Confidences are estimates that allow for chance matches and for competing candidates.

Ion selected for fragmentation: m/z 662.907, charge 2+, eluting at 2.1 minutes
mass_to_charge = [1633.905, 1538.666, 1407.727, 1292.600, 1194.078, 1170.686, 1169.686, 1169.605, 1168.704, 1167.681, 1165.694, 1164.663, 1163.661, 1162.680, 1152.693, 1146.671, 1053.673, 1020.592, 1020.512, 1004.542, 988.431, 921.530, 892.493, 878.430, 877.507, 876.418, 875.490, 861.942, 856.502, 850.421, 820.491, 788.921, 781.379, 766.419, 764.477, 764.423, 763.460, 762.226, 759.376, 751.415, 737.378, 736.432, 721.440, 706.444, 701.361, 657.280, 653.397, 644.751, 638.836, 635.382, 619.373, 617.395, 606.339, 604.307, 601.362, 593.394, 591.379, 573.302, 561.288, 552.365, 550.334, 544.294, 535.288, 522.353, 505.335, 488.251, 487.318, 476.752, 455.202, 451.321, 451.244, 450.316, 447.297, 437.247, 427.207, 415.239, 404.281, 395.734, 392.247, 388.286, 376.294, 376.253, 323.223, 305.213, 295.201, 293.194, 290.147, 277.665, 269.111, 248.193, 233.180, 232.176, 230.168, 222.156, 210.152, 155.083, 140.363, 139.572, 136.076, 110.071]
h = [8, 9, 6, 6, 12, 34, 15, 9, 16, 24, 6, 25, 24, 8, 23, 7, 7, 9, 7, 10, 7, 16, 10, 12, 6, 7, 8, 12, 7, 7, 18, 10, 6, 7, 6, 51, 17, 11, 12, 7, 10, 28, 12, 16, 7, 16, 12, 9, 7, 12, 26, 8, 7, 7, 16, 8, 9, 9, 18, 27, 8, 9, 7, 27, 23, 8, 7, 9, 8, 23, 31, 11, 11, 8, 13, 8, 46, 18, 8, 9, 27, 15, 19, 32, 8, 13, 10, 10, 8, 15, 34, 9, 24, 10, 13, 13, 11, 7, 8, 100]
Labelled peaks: [(305.213, "whole tag"), (376.294, "a1"), (404.281, "b1"), (451.321, "y1"), (487.318, "b2-H2O"), (505.335, "b2"), (552.365, "y2"), (591.379, "y3-H2O"), (601.362, "b4-H2O"), (619.373, "b4"), (706.444, "y4"), (763.460, "y5"), (820.491, "y6"), (921.530, "y7")]
Candidate: (+304.21)-VTGGPGTK(+304.21)
Est. probability: 0.99
PTMs: a TMTpro tag on the N-terminus and a TMTpro tag on K8
Theoretical neutral mass: 1323.8007 Da
Explained intensity: 21%
Backbone bonds with an ion: 6 of 7
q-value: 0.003
Order not fixed by the main ion series: P5-G6

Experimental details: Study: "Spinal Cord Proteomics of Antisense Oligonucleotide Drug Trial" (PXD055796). Species of origin: Homo sapiens. Conditions of this sample: run type: fraction series; material: spinal cord tissue; extract: high-pH reversed-phase peptide fraction; fraction: 06. The proteins were cleaved with trypsin. MS/MS on Orbitrap Astral, fragmentation by HCD.